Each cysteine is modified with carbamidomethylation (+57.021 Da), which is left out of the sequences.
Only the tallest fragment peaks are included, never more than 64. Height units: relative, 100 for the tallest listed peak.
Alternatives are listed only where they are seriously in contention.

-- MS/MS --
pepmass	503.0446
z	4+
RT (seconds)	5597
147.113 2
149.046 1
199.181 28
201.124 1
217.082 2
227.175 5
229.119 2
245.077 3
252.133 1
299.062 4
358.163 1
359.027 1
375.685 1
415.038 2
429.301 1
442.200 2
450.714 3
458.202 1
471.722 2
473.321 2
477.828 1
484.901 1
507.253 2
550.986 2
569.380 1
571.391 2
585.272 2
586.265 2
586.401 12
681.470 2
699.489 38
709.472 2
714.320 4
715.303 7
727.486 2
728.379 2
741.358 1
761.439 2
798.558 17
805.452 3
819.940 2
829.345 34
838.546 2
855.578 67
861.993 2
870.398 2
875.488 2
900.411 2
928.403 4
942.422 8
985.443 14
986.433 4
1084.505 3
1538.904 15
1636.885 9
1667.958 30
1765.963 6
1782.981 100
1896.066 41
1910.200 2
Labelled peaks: 147.11 (y1) | 473.32 (y4) | 586.40 (y5) | 699.49 (y6) | 798.56 (y7) | 855.58 (y8) | 477.83 (y9(2+)) | 1538.90 (y15) | 1667.96 (y16) | 1782.98 (y17) | 1896.07 (y18) | 227.18 (b2) | 875.49 (b17(2+)) | 569.38 (y5-NH3) | 838.55 (y8-NH3) | 761.44 (y15-NH3(2+)) | 1765.96 (y17-NH3) | 199.18 (a2) | 201.12 (int LD-CO) | 217.08 (int DE-CO) | 229.12 (int LD) | 245.08 (int DE) | 358.16 (int LDE) | 458.20 (int DEGR)
Peptide candidates:
1) LLDEGRAGENVGVLLRGIK (prob. 99%)
PTMs: none; Chemical formula: C87H153N27O27; Calculated mass: 2008.1429 Da; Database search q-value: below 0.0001; Observed mass: 2008.149 Da; Order not fixed by the main ion series: G5-N10, R16-G17

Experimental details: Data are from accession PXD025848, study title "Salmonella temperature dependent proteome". Species: Salmonella enterica subsp. enterica serovar Typhimurium str. 14028S. The sample: strain: 14028s (NCTC 12023); genotype: wild type; material: whole cell lysate; treatment: growth temperature 20 °C; medium: LB medium. Peptides were generated by digestion with trypsin. The instrument was Q Exactive.